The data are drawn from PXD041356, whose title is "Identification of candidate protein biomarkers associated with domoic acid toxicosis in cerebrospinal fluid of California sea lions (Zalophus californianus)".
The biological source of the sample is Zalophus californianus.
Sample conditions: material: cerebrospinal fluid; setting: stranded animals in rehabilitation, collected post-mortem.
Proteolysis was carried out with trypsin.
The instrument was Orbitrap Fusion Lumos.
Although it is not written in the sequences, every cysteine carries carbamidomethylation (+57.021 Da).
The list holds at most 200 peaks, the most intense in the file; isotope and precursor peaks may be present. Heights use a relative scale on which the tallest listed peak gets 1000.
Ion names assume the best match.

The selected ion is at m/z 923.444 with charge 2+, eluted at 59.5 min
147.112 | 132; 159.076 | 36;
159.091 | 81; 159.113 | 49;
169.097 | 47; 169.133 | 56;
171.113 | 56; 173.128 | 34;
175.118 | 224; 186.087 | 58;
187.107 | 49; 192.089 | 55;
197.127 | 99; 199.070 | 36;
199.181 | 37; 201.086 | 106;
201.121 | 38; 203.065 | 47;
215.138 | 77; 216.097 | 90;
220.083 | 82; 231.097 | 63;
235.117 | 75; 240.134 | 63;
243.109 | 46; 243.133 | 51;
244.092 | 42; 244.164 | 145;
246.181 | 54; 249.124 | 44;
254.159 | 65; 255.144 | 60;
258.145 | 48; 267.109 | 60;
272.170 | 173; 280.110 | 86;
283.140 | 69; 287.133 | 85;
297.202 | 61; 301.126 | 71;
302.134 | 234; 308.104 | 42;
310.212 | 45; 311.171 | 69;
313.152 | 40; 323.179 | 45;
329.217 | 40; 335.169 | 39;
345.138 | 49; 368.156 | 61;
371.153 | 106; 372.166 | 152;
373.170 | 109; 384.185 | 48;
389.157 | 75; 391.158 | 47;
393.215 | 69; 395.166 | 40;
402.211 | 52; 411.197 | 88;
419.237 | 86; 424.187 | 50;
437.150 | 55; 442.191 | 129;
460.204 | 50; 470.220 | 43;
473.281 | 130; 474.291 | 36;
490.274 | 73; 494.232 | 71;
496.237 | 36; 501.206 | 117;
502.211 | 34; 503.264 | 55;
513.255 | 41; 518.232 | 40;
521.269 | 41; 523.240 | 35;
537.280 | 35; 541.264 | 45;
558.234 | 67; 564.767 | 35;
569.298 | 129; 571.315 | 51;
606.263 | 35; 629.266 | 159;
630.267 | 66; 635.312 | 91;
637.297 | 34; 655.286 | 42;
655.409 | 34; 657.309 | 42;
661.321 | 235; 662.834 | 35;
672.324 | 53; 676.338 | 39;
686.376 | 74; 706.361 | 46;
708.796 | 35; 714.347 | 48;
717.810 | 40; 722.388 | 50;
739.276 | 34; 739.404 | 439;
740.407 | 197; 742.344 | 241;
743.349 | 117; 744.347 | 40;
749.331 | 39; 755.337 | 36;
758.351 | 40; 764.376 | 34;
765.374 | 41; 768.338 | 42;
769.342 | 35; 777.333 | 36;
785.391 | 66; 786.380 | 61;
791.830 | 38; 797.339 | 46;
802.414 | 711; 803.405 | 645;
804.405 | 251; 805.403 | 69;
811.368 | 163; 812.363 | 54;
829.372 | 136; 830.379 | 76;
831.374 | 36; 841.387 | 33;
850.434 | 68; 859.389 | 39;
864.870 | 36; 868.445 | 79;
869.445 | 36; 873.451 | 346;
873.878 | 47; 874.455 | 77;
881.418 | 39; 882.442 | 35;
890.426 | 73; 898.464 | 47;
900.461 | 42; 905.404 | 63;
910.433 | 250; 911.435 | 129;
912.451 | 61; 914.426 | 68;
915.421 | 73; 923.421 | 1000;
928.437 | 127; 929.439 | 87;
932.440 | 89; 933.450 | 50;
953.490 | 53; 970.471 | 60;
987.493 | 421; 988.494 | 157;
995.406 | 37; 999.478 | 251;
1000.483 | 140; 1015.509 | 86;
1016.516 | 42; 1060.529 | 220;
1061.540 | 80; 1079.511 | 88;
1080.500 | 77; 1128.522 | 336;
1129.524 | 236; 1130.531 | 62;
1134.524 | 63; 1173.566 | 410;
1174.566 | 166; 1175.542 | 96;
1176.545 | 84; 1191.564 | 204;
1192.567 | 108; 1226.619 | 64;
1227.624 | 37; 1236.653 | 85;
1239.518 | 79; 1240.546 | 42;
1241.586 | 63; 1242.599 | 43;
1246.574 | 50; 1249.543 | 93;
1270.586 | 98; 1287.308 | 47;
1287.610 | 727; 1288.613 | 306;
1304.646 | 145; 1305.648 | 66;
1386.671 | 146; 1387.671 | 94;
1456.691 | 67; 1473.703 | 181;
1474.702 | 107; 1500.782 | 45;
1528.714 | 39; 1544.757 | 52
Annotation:
  175.118 y1 +R
  272.170 y2 +P
  419.237 y3 +F
  490.274 y4 +A
  802.414 y7 +PSQ
  873.451 y8 +A
  987.493 y9 +N
  1173.566 y10 +W
  1287.610 y11 +N
  1386.671 y12 +V
  1473.703 y13 +S
  1544.757 y14 +A
  203.065 b2 +SD
  302.134 b3 +V
  460.204 b5 +AS
  859.389 b8 +VNW
  254.159 y2-H2O
  255.144 y2-NH3
  402.211 y3-NH3
  785.391 y7-NH3
  970.471 y9-NH3
  1270.586 y11-NH3
  635.312 y11-H2O++
  1456.691 y13-NH3
  764.376 y14-NH3++
  442.191 b5-H2O
  541.264 b6-H2O
  841.387 b8-H2O
  914.426 p-H2O++
  240.134 internal-VAS-H2O
  258.145 internal-VAS
  283.140 internal-NAP
  287.133 internal-SQA
  373.170 internal-DVAS
  384.185 internal-APSQ
  159.091 imm. W
  874.455 y8 iso1
  988.494 y9 iso1
  1174.566 y10 iso1
  1288.613 y11 iso1
  1387.671 y12 iso1
  1474.702 y13 iso1
Sequence: SDVASVNWNAPSQAFPR
Probability correct: 90%
Molecular formula: C81H120N24O26; Calculated monoisotopic mass: 1844.8806 Da; Explained intensity: 31%; Bond coverage: 13 of 16; From protein: Tubulin-specific chaperone D (TBCD, A0A6J2FPI6); Residues whose order the peaks leave open: S1-D2, P11-Q13
Probably mixed in: AYHEQLSVAEITNACFEPANQM(ox)VK, charge 3, m/z 922.77; its peaks: y1 147.112, y2 246.181, b3 372.166, y3 393.215, b4 501.206, y4 521.269, b5 629.266, b6 742.344, y7 803.405, b7 829.372, y8 932.440, b9 999.478, y9 1079.511, b10 1128.522